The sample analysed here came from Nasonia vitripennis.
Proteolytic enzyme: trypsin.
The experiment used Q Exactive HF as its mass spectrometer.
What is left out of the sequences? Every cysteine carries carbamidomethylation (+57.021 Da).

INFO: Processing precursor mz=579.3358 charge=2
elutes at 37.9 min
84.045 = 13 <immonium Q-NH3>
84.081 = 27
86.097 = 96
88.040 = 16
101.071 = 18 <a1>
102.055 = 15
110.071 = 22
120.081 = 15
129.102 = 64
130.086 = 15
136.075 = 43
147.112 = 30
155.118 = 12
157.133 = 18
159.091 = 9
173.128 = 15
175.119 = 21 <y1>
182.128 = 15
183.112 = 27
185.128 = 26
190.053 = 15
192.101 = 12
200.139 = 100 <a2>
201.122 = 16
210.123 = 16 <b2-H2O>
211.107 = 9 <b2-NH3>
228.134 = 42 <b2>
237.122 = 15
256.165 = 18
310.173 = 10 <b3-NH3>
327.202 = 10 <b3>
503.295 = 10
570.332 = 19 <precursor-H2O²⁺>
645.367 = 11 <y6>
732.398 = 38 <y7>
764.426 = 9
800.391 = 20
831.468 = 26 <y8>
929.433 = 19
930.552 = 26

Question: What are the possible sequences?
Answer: QVVVSSVANVR [0.99]